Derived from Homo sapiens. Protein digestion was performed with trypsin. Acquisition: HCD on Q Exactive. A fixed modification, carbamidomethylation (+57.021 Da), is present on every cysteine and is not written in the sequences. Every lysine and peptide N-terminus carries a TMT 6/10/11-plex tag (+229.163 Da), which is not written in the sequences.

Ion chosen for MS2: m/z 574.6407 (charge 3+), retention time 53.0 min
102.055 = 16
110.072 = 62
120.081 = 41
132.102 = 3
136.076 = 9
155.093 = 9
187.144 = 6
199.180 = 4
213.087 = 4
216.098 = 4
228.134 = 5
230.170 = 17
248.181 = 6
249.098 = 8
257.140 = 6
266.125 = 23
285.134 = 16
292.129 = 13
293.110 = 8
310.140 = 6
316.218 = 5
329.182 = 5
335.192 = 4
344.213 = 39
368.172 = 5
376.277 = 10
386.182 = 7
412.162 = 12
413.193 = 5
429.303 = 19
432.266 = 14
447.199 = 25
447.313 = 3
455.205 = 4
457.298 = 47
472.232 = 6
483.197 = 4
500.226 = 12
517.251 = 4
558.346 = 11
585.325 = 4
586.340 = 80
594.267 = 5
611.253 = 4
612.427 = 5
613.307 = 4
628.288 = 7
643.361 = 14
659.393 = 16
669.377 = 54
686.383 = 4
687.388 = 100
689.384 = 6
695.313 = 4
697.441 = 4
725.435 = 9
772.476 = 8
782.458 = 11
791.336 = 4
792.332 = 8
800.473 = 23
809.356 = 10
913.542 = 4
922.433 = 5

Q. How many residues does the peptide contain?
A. A total of 12 residues.

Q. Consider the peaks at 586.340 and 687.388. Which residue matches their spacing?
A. Difference 101.048, in line with threonine (T) (residue mass 101.048).

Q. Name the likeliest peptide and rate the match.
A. NIETIINTFHQY (prob. 99%)

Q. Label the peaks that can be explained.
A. 102.055: immonium E, 110.072: immonium H, 120.081: immonium F, 136.076: immonium Y, 216.098: internal NT, 228.134: internal IN, 230.170: tag ion, 257.140: internal FH-CO, 266.125: internal HQ, 285.134: internal FH, 292.129: y2-H2O, 293.110: y2-NH3, 310.140: y2, 316.218: a1, 329.182: internal INT, 344.213: b1, 368.172: internal TFH-H2O, 386.182: internal TFH, 413.193: internal FHQ, 429.303: a2, 447.199: y3, 457.298: b2, 500.226: internal NTFH, 558.346: a3, 586.340: b3, 594.267: y4, 659.393: a4, 669.377: b4-H2O, 687.388: b4, 695.313: y5, 772.476: a5, 782.458: b5-H2O, 792.332: y6-NH3, 800.473: b5, 809.356: y6, 922.433: y7

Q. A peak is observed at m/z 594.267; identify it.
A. The ion y4 accounts for m/z 594.267: the last 4 residues (FHQY), charge 1+.